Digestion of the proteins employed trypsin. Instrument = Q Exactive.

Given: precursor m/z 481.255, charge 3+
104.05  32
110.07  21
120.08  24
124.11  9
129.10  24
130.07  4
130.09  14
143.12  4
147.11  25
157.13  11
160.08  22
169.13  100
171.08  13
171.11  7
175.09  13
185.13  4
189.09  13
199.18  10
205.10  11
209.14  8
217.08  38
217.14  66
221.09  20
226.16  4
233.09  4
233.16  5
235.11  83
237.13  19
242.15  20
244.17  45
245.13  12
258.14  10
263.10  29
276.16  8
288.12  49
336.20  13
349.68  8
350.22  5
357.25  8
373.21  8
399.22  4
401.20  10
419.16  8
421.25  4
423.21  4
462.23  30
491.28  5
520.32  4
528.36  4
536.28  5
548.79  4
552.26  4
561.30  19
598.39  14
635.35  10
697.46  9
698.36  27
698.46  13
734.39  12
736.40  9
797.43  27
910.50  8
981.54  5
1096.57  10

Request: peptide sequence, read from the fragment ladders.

Given a precursor m/z of 481.255 and a charge of 3+, the neutral mass equals 1440.743 Da.

y-ion ladder, read starting at the C-terminus, from H2O plus a proton (19.018):
y1 147.11: +128.09 = K
y2 276.16: +129.05 = E
y3 462.23: +186.07 = W
y4 561.30: +99.07 = V
y5 698.36: +137.06 = H
y6 797.43: +99.07 = V
y7 910.50: +113.07 = L/I
y8 981.54: +71.04 = A
y9 1096.57: +115.03 = D
Taking the last y ion from MH+ leaves 345.18 = a gap, not read here

These singly charged ions give only part of the sequence: [345.18]DALVHVWEK. L is written for L/I.

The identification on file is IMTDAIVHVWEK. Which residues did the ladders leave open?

IMT accounts for the 345.18 gap (calc. 345.172).
Whole peptide: calculated 1440.744 Da, measured 1440.743.

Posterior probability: 99%
Matched peaks:
| m/z | ion |
|---|---|
| 104.05 | imm M |
| 110.07 | imm H |
| 129.10 | y1-H2O |
| 130.07 | y2-NH3 2+ |
| 130.09 | y1-NH3 |
| 147.11 | y1 |
| 217.14 | a2 |
| 245.13 | b2 |
| 258.14 | y2-H2O |
| 276.16 | y2 |
| 288.12 | int TDA |
| 336.20 | int VHV |
| 349.68 | y5 2+ |
| 350.22 | int IVH |
| 399.22 | y6 2+ |
| 401.20 | int TDAI |
| 419.16 | int MTDA |
| 421.25 | int AIVH |
| 423.21 | int HVW |
| 462.23 | y3 |
| 491.28 | y8 2+ |
| 548.79 | y9 2+ |
| 552.26 | int HVWE |
| 561.30 | y4 |
| 698.36 | y5 |
| 797.43 | y6 |
| 910.50 | y7 |
| 981.54 | y8 |
| 1096.57 | y9 |